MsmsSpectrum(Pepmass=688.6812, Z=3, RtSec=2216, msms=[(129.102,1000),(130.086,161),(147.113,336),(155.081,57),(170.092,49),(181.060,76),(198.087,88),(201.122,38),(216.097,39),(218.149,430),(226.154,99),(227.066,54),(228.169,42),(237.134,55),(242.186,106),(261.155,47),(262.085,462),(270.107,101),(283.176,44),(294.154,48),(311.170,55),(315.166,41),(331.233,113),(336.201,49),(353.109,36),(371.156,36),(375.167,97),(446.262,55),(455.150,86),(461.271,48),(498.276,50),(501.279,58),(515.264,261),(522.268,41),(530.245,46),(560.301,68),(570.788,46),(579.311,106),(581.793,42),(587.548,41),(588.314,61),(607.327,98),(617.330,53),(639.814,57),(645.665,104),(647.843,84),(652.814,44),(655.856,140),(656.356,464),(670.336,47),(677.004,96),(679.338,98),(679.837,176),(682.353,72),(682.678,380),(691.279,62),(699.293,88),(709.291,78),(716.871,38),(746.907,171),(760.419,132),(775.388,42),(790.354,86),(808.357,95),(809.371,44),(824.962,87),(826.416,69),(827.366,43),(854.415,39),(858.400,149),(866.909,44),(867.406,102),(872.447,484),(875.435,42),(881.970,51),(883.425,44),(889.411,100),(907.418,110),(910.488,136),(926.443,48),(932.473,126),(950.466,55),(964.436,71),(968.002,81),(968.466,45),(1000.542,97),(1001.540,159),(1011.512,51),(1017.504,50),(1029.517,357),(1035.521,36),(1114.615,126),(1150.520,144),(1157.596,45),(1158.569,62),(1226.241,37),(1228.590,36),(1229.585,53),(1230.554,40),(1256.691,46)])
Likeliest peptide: EDGNGVHVVKPGDTVNDIAK
P(correct): 99%
Mods: none; Formula: C87H142N26O32; Calculated mass: 2063.0283 Da; Matched intensity: 58%; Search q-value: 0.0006; Species: Staphylococcus aureus; Order not fixed by the main ion series: G5-V6, T14-V15
Interpreted peaks: 147.113 -> y1, 218.149 -> y2, 331.233 -> y3, 446.262 -> y4, 560.301 -> y5, 760.419 -> y7, 875.435 -> y8, 932.473 -> y9, 1029.517 -> y10, 515.264 -> y10^2, 1157.596 -> y11, 579.311 -> y11^2, 1256.691 -> y12, 746.907 -> y14^2, 824.962 -> y16^2, 881.970 -> y17^2, 910.488 -> y18^2, 607.327 -> y18^3, 968.002 -> y19^2, 645.665 -> y19^3, 709.291 -> b7, 808.357 -> b8, 907.418 -> b9, 1035.521 -> b10, 652.814 -> b13^2, 867.406 -> b17^2, 129.102 -> y1-H2O, 130.086 -> y1-NH3, 201.122 -> y2-NH3, 1011.512 -> y10-H2O, 570.788 -> y11-NH3^2, 227.066 -> b2-H2O, 455.150 -> b5-H2O, 691.279 -> b7-H2O, 790.354 -> b8-H2O, 889.411 -> b9-H2O, 1017.504 -> b10-H2O, 858.400 -> b17-H2O^2, 950.466 -> b19-H2O^2, 682.678 -> p-H2O^3, 155.081 -> internal-PG, 226.154 -> internal-KP, 228.169 -> internal-VK, 237.134 -> internal-VH, 270.107 -> internal-PGD, 283.176 -> internal-KPG, 294.154 -> internal-GVH, 315.166 -> internal-TVN, 336.201 -> internal-VHV, 371.156 -> internal-PGDT

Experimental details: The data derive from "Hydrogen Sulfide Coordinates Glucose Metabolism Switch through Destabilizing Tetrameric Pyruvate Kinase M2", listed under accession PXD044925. The sample was taken from Homo sapiens. Experimental condition: strain: MDA-MB-231; material: cell lysate; treatment: sodium hydrosulfide (NaHS); dose: 100 nM for 30 min; extract: anti-PKM2 immunoprecipitation. Cleaved with trypsin. Fragmentation by HCD.